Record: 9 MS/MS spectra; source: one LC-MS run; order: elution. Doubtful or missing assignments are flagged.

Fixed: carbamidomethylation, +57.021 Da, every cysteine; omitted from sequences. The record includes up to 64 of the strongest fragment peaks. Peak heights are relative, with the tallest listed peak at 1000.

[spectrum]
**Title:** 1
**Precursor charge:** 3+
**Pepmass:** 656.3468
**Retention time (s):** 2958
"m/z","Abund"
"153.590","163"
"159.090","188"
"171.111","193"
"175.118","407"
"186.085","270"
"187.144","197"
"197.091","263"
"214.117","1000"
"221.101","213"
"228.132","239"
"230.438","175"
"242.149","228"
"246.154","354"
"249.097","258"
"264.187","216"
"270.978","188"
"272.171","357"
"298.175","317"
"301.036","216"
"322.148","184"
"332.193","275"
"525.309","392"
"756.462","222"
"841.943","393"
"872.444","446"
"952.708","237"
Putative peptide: VNAPGPNGFLKPTDNIGQK [possible, 60%]
Assignments:
* 197.09 = b2-17
* 214.12 = b2
* 332.19 = y3
* 841.94 = y16^2
* 872.44 = y8

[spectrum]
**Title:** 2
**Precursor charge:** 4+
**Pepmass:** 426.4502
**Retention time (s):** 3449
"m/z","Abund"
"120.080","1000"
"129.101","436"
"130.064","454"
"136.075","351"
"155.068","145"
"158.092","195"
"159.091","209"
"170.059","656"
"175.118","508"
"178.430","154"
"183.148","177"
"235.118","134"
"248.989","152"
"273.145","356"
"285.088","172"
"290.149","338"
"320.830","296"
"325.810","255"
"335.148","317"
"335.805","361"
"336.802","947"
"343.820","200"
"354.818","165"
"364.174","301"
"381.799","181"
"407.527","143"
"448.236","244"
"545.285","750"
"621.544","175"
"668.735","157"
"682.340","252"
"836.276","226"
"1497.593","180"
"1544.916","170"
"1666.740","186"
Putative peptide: not identified

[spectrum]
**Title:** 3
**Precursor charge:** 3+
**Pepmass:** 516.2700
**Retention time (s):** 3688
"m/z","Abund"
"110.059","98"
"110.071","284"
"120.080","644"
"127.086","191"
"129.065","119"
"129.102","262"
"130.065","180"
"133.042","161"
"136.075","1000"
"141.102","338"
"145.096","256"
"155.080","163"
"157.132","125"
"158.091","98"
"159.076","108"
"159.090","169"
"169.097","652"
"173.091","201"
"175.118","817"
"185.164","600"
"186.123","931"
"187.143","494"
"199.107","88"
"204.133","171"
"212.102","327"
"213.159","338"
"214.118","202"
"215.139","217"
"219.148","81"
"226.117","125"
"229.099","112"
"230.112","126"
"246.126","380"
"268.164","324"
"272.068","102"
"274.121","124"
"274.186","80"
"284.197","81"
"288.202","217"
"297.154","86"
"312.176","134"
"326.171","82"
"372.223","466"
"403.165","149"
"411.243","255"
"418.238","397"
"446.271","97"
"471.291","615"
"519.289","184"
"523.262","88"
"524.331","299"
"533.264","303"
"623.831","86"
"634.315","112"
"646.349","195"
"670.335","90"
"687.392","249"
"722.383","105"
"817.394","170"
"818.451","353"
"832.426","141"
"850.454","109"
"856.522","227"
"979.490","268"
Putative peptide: none found
A peptide near this m/z would explain some peaks: CLECMYYLVHR, charge 3, m/z 515.23; its peaks: y1 175.12, b2 274.12, y2 312.18, b3 403.17, y3 411.24, y4 524.33, y5 687.39, y6 850.45

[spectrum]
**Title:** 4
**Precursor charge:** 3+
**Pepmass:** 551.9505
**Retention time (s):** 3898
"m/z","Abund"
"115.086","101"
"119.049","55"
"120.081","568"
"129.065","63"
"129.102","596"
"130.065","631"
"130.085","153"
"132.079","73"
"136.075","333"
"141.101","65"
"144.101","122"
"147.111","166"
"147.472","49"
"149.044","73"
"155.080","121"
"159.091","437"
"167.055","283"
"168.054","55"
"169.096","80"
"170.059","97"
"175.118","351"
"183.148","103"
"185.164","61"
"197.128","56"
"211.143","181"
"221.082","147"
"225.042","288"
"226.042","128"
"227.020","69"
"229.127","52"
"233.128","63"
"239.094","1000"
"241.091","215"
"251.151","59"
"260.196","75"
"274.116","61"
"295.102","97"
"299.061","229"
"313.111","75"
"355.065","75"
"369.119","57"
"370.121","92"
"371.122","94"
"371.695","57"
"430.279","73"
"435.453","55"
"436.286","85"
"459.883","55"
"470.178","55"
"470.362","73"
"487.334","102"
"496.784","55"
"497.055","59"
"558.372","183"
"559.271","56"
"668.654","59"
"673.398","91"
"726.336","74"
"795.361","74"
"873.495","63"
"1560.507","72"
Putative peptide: KDFFAADWDAALRK [probable, 85%]
Monoisotopic mass: 1652.8311 Da | Intensity explained: 26%
Assignments:
* 120.08 = Imm-F
* 129.10 = y1-18
* 130.09 = y1-17
* 147.11 = y1
* 159.09 = Imm-W
* 487.33 = y4
* 558.37 = y5
* 673.40 = y6
* 795.36 = b7

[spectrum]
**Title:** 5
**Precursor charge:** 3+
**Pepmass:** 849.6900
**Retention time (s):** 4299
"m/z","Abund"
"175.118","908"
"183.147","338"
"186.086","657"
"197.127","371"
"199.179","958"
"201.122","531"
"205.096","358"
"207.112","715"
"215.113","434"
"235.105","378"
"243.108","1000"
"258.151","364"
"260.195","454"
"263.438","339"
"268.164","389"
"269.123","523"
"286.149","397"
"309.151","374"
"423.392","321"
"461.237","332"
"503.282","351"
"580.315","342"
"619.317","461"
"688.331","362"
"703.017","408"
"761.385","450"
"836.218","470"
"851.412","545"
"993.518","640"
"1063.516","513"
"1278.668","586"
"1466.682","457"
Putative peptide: unassigned

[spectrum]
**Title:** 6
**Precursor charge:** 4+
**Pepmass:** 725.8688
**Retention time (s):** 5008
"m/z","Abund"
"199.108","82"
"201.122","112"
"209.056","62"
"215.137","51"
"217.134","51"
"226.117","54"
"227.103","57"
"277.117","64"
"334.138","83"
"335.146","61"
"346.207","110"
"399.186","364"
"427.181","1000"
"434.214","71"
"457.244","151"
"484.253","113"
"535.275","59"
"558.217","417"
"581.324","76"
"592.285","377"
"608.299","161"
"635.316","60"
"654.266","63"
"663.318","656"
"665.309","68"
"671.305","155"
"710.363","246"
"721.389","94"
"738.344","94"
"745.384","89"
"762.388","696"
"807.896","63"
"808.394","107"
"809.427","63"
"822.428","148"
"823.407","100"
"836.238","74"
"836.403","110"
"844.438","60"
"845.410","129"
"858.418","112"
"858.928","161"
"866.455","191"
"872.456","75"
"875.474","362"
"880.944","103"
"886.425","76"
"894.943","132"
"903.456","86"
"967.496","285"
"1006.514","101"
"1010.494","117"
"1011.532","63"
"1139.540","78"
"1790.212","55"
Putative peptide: unassigned

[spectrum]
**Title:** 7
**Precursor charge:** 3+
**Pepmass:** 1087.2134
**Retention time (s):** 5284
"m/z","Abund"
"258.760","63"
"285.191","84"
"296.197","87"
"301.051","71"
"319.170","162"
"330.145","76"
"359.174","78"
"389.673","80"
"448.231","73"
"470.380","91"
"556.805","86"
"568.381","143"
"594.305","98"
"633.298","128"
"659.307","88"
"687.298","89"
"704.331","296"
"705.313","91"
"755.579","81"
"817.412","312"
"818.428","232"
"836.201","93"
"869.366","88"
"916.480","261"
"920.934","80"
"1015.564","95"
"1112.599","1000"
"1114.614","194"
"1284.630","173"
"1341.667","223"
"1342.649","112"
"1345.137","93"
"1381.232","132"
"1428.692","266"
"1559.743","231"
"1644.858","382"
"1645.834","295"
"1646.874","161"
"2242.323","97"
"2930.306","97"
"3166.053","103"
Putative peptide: unassigned
A peptide near this m/z would explain some peaks: GKVIGIDLGTTNSCVAIMSGGDPVVIANAEGSR, charge 3, m/z 1086.88; its peaks: b3 285.19, y3 319.17, b6 568.38, y6 633.30, y7 704.33, y8 817.41, y9 916.48, y11 1112.60, y14 1341.67, y16 1559.74

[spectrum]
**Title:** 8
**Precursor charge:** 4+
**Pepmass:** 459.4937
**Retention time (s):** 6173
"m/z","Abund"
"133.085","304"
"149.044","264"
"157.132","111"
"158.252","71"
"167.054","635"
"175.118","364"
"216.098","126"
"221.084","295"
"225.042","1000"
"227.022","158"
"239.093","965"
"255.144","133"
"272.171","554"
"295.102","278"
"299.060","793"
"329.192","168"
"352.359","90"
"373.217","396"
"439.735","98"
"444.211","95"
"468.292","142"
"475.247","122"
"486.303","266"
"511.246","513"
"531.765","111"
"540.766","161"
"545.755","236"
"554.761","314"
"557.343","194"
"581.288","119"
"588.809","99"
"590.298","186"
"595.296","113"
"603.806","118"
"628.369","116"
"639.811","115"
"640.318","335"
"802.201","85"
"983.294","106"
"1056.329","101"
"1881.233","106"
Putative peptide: unknown

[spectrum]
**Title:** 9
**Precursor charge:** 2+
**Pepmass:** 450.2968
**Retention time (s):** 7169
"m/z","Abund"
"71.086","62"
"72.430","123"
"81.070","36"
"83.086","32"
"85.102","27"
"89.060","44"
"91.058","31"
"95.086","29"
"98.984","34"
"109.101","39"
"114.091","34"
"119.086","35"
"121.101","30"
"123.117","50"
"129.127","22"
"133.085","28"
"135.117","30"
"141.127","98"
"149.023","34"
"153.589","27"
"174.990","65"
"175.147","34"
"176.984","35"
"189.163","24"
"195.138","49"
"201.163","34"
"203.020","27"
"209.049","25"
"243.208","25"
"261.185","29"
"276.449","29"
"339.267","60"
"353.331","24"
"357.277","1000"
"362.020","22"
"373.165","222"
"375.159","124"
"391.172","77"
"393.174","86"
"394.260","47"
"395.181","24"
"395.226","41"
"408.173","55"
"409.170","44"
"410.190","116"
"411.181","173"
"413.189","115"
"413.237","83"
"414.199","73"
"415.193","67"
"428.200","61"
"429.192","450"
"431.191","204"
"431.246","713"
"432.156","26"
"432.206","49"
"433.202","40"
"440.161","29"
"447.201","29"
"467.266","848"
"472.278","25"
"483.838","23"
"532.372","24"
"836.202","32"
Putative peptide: LVSRLRR [unlikely, 25%]
Assignments: none

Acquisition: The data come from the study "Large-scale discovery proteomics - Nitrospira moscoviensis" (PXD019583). This one is from Nitrospira moscoviensis. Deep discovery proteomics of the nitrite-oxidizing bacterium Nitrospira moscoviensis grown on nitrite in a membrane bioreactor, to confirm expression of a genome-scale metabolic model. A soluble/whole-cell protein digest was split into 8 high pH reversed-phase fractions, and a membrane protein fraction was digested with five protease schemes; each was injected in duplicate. Sample details: run type: fraction series; strain: M-1; genome: NZ_CP011801.1; material: cells; medium: NOB mineral salts medium with nitrite; setting: membrane bioreactor, steady state; extract: soluble protein fraction, high pH reversed-phase fractionated; fraction: high pH fraction 6. Enzyme used for proteolysis: trypsin. Run on Q Exactive.